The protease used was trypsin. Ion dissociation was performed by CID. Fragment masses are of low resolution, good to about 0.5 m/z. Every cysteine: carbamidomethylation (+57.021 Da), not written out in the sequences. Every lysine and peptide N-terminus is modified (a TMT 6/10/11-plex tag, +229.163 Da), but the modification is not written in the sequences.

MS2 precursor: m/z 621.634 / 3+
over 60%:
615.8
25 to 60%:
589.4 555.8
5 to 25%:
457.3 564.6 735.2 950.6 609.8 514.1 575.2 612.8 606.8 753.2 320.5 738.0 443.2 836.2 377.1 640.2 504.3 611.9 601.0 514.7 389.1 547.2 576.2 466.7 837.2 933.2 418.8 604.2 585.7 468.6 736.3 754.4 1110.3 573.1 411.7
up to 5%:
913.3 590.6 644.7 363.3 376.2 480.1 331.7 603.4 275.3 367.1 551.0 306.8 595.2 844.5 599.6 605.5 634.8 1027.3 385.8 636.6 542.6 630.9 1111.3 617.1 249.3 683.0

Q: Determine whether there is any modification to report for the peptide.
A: No, nothing to report.

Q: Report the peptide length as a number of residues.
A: Peptide length = 13 residues.

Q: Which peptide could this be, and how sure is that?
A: HLCLCNTCADTLR (0.99)

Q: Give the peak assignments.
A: parent-18^3+ (615.8) | y9^2+ or b7-18^2+ (555.8) | b5^2+ (457.3) | b7^2+ (564.6) | y6 (735.2) | b6^2+ (514.1) | y5 (575.2) | y10^2+ (612.8) | b4 (753.2) | b3^2+ (320.5) | b10^2+ (738.0) | y7 (836.2) | b4^2+ (377.1) | b3 (640.2) | y4 (504.3) | y3 (389.1) | y5 M+1 (576.2) | y7 M+1 (837.2) | y7^2+ (418.8) | y6 M+1 (736.3) | b4 M+1 (754.4) | y9 (1110.3) | b5 (913.3) | b8^2+ (644.7) | b2 (480.1) | b1 (367.1) | b6 (1027.3) | y9 M+1 (1111.3)